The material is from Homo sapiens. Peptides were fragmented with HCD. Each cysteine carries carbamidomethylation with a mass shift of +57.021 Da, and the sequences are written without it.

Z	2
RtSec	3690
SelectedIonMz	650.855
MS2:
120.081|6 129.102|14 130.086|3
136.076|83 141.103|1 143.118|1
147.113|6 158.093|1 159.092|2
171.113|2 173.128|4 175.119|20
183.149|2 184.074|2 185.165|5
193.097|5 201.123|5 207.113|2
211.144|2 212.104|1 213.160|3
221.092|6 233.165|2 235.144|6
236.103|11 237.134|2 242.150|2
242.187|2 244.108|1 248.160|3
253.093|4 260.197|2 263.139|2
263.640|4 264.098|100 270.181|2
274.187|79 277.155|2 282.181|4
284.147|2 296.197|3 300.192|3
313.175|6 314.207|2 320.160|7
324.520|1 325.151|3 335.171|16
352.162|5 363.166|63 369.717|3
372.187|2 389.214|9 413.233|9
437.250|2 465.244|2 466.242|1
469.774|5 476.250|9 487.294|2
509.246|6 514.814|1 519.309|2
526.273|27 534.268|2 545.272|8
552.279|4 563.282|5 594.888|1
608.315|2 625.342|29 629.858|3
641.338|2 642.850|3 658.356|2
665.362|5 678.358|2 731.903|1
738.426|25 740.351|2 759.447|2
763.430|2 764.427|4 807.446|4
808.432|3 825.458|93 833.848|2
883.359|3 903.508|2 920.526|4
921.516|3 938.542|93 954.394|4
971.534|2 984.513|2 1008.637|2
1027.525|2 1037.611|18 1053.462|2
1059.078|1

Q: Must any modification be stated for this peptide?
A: Yes. Modification(s): carbamylation on the N-terminus.

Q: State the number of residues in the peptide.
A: 11 residues in total.

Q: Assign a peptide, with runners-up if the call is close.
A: (+43.01)-GYVLSLVHDVR - 99%

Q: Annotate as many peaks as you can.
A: 264.10 is b2, 825.46 is y7, 938.54 is y8, 136.08 is Y immonium, 274.19 is y2, 363.17 is b3, 625.34 is y5, 526.27 is y4, 738.43 is y6, 175.12 is y1, 1037.61 is y9, 335.17 is a3, 236.10 is a2, 476.25 is b4, 413.23 is y7^2, 389.21 is y3, 545.27 is b5-H2O, 509.25 is y4-NH3, 313.18 is y5^2, 235.14 is internal YV-CO, 469.77 is y8^2, 185.17 is internal VL-CO, 563.28 is b5, 352.16 is internal VHD, 201.12 is internal LS, 253.09 is internal HD, 282.18 is internal VLS-H2O, 807.45 is y7-H2O, 920.53 is y8-H2O, 173.13 is internal LS-CO, 808.43 is y7-NH3, 296.20 is internal LSL-H2O, 300.19 is internal VLS, 921.52 is y8-NH3, 213.16 is internal VL, 369.72 is y6^2, 263.14 is internal YV, 519.31 is y9^2, 237.13 is internal VH, 437.25 is internal SLVH, 658.36 is b6-H2O, 314.21 is internal LSL, 608.32 is y5-NH3, 372.19 is y3-NH3, 1027.53 is b9, 465.24 is internal LVHD, 158.09 is y1-NH3

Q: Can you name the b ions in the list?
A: b2, b3, b4, b5 and b9.

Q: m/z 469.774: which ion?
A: It is y8^2 at m/z 469.774: the last 8 residues (LSLVHDVR), charge 2+.